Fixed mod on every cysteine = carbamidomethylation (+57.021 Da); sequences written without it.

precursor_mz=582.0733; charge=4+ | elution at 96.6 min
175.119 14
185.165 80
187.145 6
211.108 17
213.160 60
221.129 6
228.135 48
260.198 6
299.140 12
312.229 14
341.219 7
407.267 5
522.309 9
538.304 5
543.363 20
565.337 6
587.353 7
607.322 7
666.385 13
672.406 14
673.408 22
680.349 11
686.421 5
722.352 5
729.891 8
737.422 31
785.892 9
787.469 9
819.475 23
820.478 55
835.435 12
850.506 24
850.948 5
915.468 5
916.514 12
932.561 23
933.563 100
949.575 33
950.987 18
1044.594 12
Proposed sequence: VIVIAEEIVTEEEIRRDPSK
Conf.: fairly confident
Other possibilities: none
Elemental formula: C101H173N27O35
Explained intensity: 26%
Cleavages seen: 7 of 19
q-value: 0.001
Protein: Glutaconate CoA-transferase subunit A (gctA, D5RC25)
Residues: 209-228
Protein's organism: Fusobacterium nucleatum
Order not fixed by the main ion series: V1-I2, E7-I8, T10-K20
Labelled peaks: 185.165: a2, 213.160: b2, 312.229: b3, 680.349: y11^2+, 729.891: y12^2+, 850.948: y14^2+, 915.468: y15^2+, 950.987: y16^2+

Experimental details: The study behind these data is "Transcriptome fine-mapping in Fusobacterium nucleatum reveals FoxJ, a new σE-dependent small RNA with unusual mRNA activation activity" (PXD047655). The specimen is from Fusobacterium nucleatum subsp. nucleatum ATCC 23726. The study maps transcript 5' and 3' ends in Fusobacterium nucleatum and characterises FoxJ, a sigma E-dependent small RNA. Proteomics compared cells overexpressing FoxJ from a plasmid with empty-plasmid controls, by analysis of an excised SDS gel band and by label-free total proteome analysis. Sample details: strain: ATCC 23726; material: cells; genome: NZ_CP028109.1. Cleaved with trypsin. MS2 spectra: HCD, acquired on Orbitrap Fusion.